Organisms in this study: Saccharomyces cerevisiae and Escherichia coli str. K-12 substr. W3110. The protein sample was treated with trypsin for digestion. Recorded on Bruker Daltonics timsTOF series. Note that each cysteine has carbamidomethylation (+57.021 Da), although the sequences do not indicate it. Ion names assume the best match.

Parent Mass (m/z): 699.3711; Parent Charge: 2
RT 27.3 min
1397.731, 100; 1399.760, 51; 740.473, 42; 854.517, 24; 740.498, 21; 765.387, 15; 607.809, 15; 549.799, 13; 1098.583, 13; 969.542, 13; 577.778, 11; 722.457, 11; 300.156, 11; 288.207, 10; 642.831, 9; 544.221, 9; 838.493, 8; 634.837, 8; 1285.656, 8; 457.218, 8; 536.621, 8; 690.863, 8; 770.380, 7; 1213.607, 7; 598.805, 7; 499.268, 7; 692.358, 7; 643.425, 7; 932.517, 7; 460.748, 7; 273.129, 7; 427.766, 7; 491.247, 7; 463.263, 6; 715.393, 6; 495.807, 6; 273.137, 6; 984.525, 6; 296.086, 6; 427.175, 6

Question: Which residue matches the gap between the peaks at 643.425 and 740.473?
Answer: Measured gap 97.048 versus residue mass 97.053: a match to proline (P).

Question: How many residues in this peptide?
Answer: It contains 12 residues.

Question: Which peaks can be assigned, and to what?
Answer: [(288.207, "y2 +LR"), (643.425, "y5 +NLK"), (740.473, "y6 +P"), (854.517, "y7 +N"), (427.766, "y7++"), (969.542, "y8 +D"), (1098.583, "y9 +E"), (549.799, "y9++"), (1213.607, "y10 +D"), (642.831, "y11++ +A"), (300.156, "b3 +IAD"), (544.221, "b5 +ED"), (598.805, "y10-NH3++"), (690.863, "prec-NH3++"), (1397.731, "prec")]

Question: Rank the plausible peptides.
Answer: IADEDNPNLKLR [99%]

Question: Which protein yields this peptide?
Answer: Iron-sulfur cluster insertion protein ErpA (erpA, P0ACC5, Escherichia coli), residues 23 to 34.

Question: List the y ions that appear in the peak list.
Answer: y2, y5, y6, y7, y8, y9, y10 and y11.

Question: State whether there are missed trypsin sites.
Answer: 1, on the C-terminal side of K10.

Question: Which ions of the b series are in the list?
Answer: b3 and b5.